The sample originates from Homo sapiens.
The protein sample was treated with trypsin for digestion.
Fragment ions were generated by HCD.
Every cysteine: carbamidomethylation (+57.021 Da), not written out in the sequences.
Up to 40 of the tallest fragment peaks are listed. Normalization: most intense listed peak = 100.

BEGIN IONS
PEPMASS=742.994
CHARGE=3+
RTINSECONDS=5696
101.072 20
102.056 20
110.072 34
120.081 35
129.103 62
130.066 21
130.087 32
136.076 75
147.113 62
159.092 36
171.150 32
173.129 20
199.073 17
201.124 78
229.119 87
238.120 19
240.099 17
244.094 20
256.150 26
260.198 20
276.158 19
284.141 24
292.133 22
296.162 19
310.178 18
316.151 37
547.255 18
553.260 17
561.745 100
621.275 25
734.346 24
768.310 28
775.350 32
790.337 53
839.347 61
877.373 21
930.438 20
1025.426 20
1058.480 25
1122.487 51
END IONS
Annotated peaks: 147.113 y1 +K; 276.158 y2 +E; 621.275 y5 +TDE; 768.310 y6 +M[+15.9949]; 839.347 y7 +A; 1025.426 y8 +W; 1122.487 y9 +P; 561.745 y9²⁺; 229.119 b2 +VE; 316.151 b3 +S; 734.346 b7; 129.103 y1-H2O; 130.087 y1-NH3; 130.066 y2-NH3²⁺; 775.350 y7-CH4SO; 1058.480 y9-CH4SO; 553.260 b6-H2O; 201.124 a2; 244.094 internal QD; 284.141 internal PW; 292.133 internal YQ; 547.255 internal PGTYQ; 101.072 immonium Q; 102.056 immonium E; 136.076 immonium Y; 159.092 immonium W
Top candidate: VESPGTYQQDPWAM[+15.9949]TDEEK (firm)
Modifications: oxidation on M14 | Chemical formula: C95H139N23O37S | Bond coverage: 10 of 18 | Species: Homo sapiens